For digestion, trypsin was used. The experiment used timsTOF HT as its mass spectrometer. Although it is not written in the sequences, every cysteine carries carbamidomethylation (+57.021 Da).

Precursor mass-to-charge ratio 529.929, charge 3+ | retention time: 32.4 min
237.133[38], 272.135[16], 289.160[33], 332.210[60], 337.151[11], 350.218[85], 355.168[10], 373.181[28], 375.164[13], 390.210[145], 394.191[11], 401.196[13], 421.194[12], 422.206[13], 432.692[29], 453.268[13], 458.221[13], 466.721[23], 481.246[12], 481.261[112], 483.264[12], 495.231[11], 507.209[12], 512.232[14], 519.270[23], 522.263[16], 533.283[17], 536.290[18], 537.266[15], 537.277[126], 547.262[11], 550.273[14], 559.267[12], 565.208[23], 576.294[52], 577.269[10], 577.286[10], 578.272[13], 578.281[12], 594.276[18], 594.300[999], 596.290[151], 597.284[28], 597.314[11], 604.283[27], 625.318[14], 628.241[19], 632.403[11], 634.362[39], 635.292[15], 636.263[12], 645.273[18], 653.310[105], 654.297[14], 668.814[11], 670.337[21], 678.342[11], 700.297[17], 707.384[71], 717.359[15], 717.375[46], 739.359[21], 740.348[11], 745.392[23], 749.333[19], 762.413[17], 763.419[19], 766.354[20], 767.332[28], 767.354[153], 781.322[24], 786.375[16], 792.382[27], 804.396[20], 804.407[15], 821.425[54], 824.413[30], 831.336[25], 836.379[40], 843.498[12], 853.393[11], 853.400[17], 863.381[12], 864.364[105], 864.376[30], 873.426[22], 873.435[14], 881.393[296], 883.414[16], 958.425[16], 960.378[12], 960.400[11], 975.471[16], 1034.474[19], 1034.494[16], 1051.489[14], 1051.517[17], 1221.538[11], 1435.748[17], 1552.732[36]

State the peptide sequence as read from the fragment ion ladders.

In neutral form, the 3+ precursor at m/z 529.929 has a mass of 1586.765 Da.

y fragments, read from the C-terminus, starting with one water and one proton (19.018):
y? 289.160: +270.142 = a mass that would fit N + R
y? 390.210: +101.050 = T
y? 537.277: +147.067 = F
y? 594.300: +57.023 = G
y? 707.384: +113.084 = L/I
y? 821.425: +114.041 = N
From the last y ion up to MH+: 766.35 = a gap, left open

Beginning at a proton (1.007), read the b ions from the N-terminus:
b2 237.133: +236.126 = a mass that would fit H + V
b3 350.218: +113.085 = L/I
b4 481.261: +131.043 = M
b5 596.290: +115.029 = D
b6 653.310: +57.020 = G
b7 767.354: +114.044 = N
b8 881.393: +114.039 = N
b10 1051.489: +170.096 = a mass that would fit A + V, or G + L/I

Reading, N- to C-terminus: [236.126 Da]LMDGNNLGFT[270.142 Da] (unresolved stretches are given as masses). L = Leu or Ile.

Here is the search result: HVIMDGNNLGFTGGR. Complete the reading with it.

236.126 Da is HV, whose residues add up to 236.127.
270.142 Da is GGR, whose residues add up to 270.144.
Whole peptide: calculated 1586.762 Da, measured 1586.765.

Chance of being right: 99%
Ion assignments: 594.300 -> y6, 881.393 -> b8, 767.354 -> b7, 596.290 -> b5, 390.210 -> y4, 537.277 -> y5, 481.261 -> b4, 653.310 -> b6, 864.364 -> b8-NH3, 350.218 -> b3, 707.384 -> y7, 332.210 -> b3-H2O, 821.425 -> y8, 576.294 -> y6-H2O, 237.133 -> b2, 289.160 -> y3, 432.692 -> b8-NH3^2, 373.181 -> y4-NH3, 519.270 -> y5-H2O, 739.359 -> a7, 804.396 -> y8-NH3, 1034.474 -> b10-NH3, 749.333 -> b7-H2O, 853.400 -> a8, 272.135 -> y3-NH3, 975.471 -> y10-NH3, 635.292 -> b6-H2O, 717.359 -> y14-NH3^2, 625.318 -> a6, 1051.489 -> b10, 453.268 -> a4, 578.272 -> b5-H2O, 863.381 -> b8-H2O, 1221.538 -> y12-NH3, 577.269 -> y6-NH3